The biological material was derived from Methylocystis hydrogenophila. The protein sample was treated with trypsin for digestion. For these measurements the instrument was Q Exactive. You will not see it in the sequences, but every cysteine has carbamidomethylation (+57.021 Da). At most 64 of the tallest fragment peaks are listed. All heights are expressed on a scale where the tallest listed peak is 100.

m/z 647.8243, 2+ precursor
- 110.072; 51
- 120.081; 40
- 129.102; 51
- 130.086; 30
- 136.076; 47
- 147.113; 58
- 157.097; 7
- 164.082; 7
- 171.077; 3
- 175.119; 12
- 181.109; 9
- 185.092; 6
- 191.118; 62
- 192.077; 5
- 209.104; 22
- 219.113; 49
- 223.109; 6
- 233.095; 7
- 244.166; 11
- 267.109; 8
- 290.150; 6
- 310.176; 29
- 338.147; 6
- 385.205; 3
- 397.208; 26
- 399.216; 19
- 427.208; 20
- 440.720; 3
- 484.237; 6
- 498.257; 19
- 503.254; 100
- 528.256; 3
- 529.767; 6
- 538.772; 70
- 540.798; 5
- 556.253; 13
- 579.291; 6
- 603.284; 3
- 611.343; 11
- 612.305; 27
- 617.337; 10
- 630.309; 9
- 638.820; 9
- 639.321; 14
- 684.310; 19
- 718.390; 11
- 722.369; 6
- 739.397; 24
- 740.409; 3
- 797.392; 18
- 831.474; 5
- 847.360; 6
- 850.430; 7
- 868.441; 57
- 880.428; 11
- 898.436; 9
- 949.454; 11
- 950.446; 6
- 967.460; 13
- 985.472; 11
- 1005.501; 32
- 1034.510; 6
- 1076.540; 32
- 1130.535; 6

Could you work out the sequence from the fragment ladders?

Precursor neutral mass is 1293.634 Da (m/z 647.8243, charge state 2+).

y-ion ladder, read starting at the C-terminus, from H2O plus a proton (19.018):
y1 147.113: +128.095 = K
y2 310.176: +163.063 = Y
y3 397.208: +87.032 = S
y4 498.257: +101.049 = T
y5 611.343: +113.086 = L/I
y6 739.397: +128.054 = Q
y7 868.441: +129.044 = E
y8 1005.501: +137.060 = H
y9 1076.540: +71.039 = A
Delta (MH+ - last y): 218.10 = a gap consistent with A + F

Starting from a proton (1.007), the b series reads from the N-terminus:
b2 219.113: +218.106 = a gap consistent with A + F
b3 290.150: +71.037 = A
b4 427.208: +137.058 = H
b5 556.253: +129.045 = E
b6 684.310: +128.057 = Q
b7 797.392: +113.082 = L/I
b8 898.436: +101.044 = T
b9 985.472: +87.036 = S
Final b -> MH+ less water: 291.16 = a gap consistent with K + Y

Putting the steps together: [gap 218.106]AHEQLTSYK. This is not a full sequence. Any L could be I.

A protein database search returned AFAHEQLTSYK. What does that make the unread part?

218.106 Da is AF, whose residues add up to 218.106.
The whole peptide comes to 1293.635 Da, against 1293.634 measured.

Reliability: firm, 99%
Marked peaks:
110.072  immonium H
120.081  immonium F
129.102  y1-H2O
130.086  y1-NH3
136.076  immonium Y
147.113  y1
181.109  int. AH-CO
191.118  a2
209.104  int. AH
219.113  b2
267.109  int. HE
290.150  b3
310.176  y2
338.147  int. AHE
397.208  y3
399.216  a4
427.208  b4
440.720  b8-H2O 2+
484.237  b9-H2O 2+
498.257  y4
503.254  y8 2+
528.256  a5
529.767  y9-H2O 2+
538.772  y9 2+
556.253  b5
611.343  y5
612.305  y10 2+
638.820  p-H2O 2+
684.310  b6
722.369  y6-NH3
739.397  y6
797.392  b7
850.430  y7-H2O
868.441  y7
880.428  b8-H2O
898.436  b8
967.460  b9-H2O
985.472  b9
1005.501  y8
1076.540  y9
1130.535  b10-H2O